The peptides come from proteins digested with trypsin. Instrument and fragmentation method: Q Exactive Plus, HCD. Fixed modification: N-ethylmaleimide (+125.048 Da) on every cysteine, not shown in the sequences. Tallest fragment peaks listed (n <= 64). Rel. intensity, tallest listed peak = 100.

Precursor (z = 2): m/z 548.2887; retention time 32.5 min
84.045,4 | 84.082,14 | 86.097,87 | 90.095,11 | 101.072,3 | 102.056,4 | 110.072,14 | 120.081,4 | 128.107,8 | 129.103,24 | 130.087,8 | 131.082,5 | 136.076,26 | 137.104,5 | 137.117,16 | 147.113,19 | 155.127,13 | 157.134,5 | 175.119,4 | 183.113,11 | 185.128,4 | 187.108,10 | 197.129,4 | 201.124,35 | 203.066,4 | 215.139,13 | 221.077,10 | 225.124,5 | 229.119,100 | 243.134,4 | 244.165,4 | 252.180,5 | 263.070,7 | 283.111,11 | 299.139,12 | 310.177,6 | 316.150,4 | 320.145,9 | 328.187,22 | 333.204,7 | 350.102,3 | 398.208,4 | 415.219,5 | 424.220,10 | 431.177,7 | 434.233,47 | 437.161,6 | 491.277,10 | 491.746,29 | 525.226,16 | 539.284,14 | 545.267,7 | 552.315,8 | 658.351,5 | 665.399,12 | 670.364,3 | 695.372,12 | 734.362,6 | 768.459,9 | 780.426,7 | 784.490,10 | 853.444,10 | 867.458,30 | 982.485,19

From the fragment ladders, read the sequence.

The uncharged mass of the precursor at m/z 548.2887 (2+) is 1094.563 Da.

Here is the y series, read from the C-terminus and starting from water plus a proton (19.018):
y1 147.113: +128.095 = K
y2 310.177: +163.064 = Y
y3 424.220: +114.043 = N
y4 552.315: +128.095 = K
y5 665.399: +113.084 = L/I
y6 780.426: +115.027 = D
y7 867.458: +87.032 = S
y8 982.485: +115.027 = D
From the final y ion to the whole peptide (MH+): 113.09 = L/I

Series: b; read from: N-terminus; start: a proton (1.007):
b2 229.119: +228.112 = a gap that fits D + L/I, or E + V, or M + P (order open)
b3 316.150: +87.031 = S
b4 431.177: +115.027 = D

The match is LDSDLKNYK (calculated mass 1094.561 Da). The ladders do not distinguish L from I.

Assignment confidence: 0.99
What each peak is:
- y1, 147.113
- y2, 310.177
- y3, 424.220
- y4, 552.315
- y5, 665.399
- y5²⁺, 333.204
- y6, 780.426
- y7, 867.458
- y7²⁺, 434.233
- y8, 982.485
- y8²⁺, 491.746
- b2, 229.119
- b3, 316.150
- b4, 431.177
- y1-H2O, 129.103
- y1-NH3, 130.087
- a2, 201.124
- precursor-H2O²⁺, 539.284
- int. DS, 203.066
- K-NH3 immonium, 84.082
- L/I immonium, 86.097
- Y immonium, 136.076